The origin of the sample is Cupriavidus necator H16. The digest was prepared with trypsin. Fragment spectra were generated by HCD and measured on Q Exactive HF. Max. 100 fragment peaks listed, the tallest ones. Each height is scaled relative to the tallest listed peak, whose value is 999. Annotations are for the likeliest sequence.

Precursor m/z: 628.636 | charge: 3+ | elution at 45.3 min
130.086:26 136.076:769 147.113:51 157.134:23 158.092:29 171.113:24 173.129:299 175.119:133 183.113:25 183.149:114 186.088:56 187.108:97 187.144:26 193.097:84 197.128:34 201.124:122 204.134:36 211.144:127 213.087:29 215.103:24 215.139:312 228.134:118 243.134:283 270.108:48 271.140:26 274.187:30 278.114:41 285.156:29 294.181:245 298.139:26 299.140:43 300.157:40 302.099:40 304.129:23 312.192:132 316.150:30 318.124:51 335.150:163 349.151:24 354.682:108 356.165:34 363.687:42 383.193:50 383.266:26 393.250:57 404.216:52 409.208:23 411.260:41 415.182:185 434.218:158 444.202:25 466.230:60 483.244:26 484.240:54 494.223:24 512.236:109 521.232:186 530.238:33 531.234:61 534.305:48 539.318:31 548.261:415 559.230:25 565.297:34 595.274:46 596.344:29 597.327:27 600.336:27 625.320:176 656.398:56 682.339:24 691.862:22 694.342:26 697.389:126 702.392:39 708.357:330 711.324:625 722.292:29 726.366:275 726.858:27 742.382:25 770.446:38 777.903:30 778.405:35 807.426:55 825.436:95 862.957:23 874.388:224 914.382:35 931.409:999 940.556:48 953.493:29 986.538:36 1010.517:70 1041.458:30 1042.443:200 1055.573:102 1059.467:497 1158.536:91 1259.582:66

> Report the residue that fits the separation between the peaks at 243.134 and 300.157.
The residue matching the gap of 57.023 is glycine (G), residue mass 57.021.

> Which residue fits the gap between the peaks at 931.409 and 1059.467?
Measured gap 128.058 versus residue mass 128.059: a match to glutamine (Q).

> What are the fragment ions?
y1 +R 175.12; y2 +C[Carbamidomethyl] 335.15; y3 +V 434.22; y4 +N 548.26; y5 +Y 711.32; y5^2 356.17; y6 +Y 874.39; y7 +G 931.41; y8 +Q 1059.47; y8^2 530.24; y9 +V 1158.54; y10 +T 1259.58; b2 +LE 243.13; b3 +G 300.16; b4 +D 415.18; b5 +P 512.24; b6 +L 625.32; b7 +T 726.37; b8 +V 825.44; b9 +Q 953.49; b10 +G 1010.52; y1-NH3 158.09; y2-NH3 318.12; y4-NH3 531.23; y7-NH3 914.38; y8-NH3 1042.44; y12-NH3^2 726.86; b5-H2O 494.22; b7-H2O 708.36; b8-H2O 807.43; a2 215.14; a5 484.24; a6 597.33; int. TV-CO 173.13; int. TV-H2O 183.11; int. PL-CO 183.15; int. QG 186.09; int. TV 201.12; int. PL 211.14; int. DP 213.09; int. VQ 228.13; int. GDP 270.11; int. YN 278.11; int. VQG 285.16; int. PLT-H2O 294.18; int. EGD 302.10; int. PLT 312.19; int. QGY 349.15; int. GDPL 383.19; int. PLTV 411.26; int. PLTVQ 539.32; int. PLTVQG 596.34; Y immonium 136.08

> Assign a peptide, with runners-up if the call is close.
LEGDPLTVQGYYNVC[Carbamidomethyl]R [near certain, 99%]

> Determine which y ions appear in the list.
y1, y2, y3, y4, y5, y6, y7, y8, y9 and y10.

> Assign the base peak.
m/z 931.409: y7, the last 7 residues (GYYNVCR), charge 1+.

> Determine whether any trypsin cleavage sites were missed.
There are none.

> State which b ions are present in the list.
b2, b3, b4, b5, b6, b7, b8, b9 and b10.